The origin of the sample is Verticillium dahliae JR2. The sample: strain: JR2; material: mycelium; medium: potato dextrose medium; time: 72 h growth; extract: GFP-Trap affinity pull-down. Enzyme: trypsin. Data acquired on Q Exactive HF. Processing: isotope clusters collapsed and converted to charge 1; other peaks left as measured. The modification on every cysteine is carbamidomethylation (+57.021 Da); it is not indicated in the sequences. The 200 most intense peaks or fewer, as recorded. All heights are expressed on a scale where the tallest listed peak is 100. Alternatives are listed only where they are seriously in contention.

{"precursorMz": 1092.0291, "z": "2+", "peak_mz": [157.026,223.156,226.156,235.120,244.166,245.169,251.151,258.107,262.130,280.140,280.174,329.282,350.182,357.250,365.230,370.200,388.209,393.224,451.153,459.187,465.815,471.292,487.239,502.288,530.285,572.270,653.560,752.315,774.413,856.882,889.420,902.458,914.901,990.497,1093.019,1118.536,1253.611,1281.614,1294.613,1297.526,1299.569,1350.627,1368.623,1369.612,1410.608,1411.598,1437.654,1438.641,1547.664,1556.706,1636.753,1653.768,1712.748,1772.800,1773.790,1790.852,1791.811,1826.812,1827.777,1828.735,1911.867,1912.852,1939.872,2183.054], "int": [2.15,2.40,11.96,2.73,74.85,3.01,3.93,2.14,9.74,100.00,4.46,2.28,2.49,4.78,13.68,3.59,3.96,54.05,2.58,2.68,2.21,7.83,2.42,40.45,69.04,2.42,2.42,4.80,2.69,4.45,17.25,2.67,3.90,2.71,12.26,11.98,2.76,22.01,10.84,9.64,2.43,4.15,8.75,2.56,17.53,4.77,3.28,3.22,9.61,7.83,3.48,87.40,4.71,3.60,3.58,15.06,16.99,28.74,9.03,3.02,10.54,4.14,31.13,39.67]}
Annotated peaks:
244.166 → y2 +PK
357.250 → y3 +I
471.292 → y4 +N
902.458 → y8
1294.613 → y11 +TQY
1556.706 → y13 +FD
1653.768 → y14 +P
1790.852 → y15 +H
280.140 → b3 +AAH
393.224 → b4 +I
530.285 → b5 +H
774.413 → b7 +PF
889.420 → b8 +D
990.497 → b9 +T
1118.536 → b10 +Q
1281.614 → b11 +Y
1368.623 → b12 +S
1712.748 → b15 +SQE
856.882 → b15++
1826.812 → b16 +N
1939.872 → b17 +I
226.156 → y2-H2O
1636.753 → y14-NH3
1772.800 → y15-H2O
262.130 → b3-H2O
1350.627 → b12-H2O
1437.654 → b13-H2O
365.230 → a4
502.288 → a5
1253.611 → a11
2183.054 → p
223.156 → internal HI-CO
235.120 → internal HP
251.151 → internal HI
258.107 → internal QE
388.209 → internal HIH
245.169 → y2 13C
1773.790 → y15-H2O 13C
Proposed peptides:
- AAHIHPFDTQYSSQENIPK | almost certain
Modifications: none; Chemical formula: C97H143N27O31; Theoretical neutral mass: 2182.0443 Da; Mass error: -0.3 ppm; Matched intensity: 83%; Precursor neutral mass: 2182.044 Da; Residues whose order the peaks leave open: A1-H3, S13-E15, P18-K19